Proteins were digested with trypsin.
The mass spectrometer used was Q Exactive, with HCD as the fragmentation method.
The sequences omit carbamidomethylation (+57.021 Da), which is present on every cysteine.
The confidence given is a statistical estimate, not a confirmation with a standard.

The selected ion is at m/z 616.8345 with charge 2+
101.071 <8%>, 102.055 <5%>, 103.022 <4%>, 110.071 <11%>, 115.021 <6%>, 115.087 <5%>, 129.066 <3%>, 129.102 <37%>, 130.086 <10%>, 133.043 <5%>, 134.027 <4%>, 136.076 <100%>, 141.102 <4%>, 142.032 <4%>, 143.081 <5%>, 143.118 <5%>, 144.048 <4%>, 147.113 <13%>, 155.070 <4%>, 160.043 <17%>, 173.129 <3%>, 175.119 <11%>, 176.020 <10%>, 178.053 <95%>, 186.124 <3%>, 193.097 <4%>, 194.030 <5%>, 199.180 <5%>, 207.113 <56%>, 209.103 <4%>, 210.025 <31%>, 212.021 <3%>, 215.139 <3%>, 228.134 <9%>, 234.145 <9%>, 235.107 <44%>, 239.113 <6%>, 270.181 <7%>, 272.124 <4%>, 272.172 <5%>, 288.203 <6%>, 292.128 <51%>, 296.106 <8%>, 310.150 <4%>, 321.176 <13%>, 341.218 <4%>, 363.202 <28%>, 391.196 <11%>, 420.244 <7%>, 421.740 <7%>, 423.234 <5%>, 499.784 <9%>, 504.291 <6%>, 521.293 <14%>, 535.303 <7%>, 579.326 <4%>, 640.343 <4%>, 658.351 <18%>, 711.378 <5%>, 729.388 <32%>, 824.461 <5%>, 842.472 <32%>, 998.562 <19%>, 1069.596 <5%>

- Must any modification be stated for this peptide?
  The answer is no.

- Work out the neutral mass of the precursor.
  Evaluating 2 × (m/z − 1.00728) gives 1231.654 Da.

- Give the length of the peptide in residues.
  It contains 12 residues.

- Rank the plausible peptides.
  YAGVIAHTVSSK [high]

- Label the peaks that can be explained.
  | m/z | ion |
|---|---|
| 136.076 | imm Y |
| 207.113 | a2+ |
| 292.128 | b3+ |
| 235.107 | b2+ |
| 129.102 | y1-H2O+ |
| 729.388 | y7+ |
| 842.472 | y8+ |
| 363.202 | a4+ |
| 998.562 | y10+ |
| 658.351 | y6+ |
| 521.293 | y5+ |
| 147.113 | y1+ |
| 321.176 | y3+ |
| 110.071 | imm H |
| 391.196 | b4+ |
| 130.086 | y1-NH3+ |
| 234.145 | y2+ |
| 228.134 | AGV internal |
| 499.784 | y10++ |
| 101.071 | AG-CO internal |
| 421.740 | y8++ |
| 420.244 | y4+ |
| 270.181 | GVI internal |
| 535.303 | y11++ |
| 239.113 | HT internal |
| 1069.596 | y11+ |
| 824.461 | y8-H2O+ |
| 711.378 | y7-H2O+ |
| 423.234 | IAHT internal |
| 209.103 | AH internal |
| 640.343 | y6-H2O+ |
| 310.150 | AHT internal |
| 341.218 | AGVI internal |
| 129.066 | AG internal |

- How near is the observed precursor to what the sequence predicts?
  Error in ppm: -1.3 (calculated m/z 616.8353).